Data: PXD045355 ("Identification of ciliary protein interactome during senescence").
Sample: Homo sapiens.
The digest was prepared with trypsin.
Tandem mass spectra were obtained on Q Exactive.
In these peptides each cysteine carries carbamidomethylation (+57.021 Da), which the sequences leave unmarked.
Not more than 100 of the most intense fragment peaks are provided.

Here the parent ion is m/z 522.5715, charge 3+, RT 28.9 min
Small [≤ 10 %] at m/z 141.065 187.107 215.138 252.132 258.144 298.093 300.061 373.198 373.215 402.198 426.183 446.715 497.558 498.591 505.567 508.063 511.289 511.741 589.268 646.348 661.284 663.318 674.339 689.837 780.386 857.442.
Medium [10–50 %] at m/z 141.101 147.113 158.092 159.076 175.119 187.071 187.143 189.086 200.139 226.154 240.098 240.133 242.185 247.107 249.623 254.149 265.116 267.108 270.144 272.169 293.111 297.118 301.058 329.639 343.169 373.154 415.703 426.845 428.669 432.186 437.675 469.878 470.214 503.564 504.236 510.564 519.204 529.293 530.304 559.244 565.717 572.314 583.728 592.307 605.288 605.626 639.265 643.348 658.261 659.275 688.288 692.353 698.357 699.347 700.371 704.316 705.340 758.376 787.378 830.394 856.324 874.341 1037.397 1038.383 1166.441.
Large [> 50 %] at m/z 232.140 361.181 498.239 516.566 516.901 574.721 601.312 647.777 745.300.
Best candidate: GTLKEYESCHEGR
Match confidence: 0.99
Modifications: only the fixed ones
Explained intensity: 65%
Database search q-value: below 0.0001
Marked peaks: b(2)-H2O 141.065, y(1)-NH3 158.092, b(2) 159.076, y(1) 175.119, int. EG 187.071, int. TL-CO 187.143, int. TL 215.138, y(2) 232.140, int. KE-H2O 240.133, int. LK 242.185, y(4)^2 249.623, b(3)-H2O 254.149, int. KE 258.144, int. EY-CO 265.116, int. HE 267.108, int. EY 293.111, int. CH 298.093, y(5)^2 329.639, y(3)-H2O 343.169, y(3) 361.181, y(6)^2 373.154, b(7)-H2O^2 402.198, y(7)-H2O^2 428.669, y(10)^3 432.186, y(7)^2 437.675, y(11)^3 469.878, y(11)^3 iso1 470.214, y(4) 498.239, y(12)^3 503.564, b(5)-H2O 511.289, prec-H2O^3 516.566, prec-NH3^3 516.901, y(8)^2 519.204, b(5) 529.293, y(9)-H2O^2 574.721, y(9)^2 583.728, y(10)-NH3^2 639.265, y(10)^2 647.777, y(5) 658.261, b(11)-NH3^2 659.275, b(6)-H2O 674.339, b(6) 692.353, y(11)^2 704.316, y(6) 745.300, y(7)-H2O 856.324, y(7) 874.341, y(8) 1037.397, y(9) 1166.441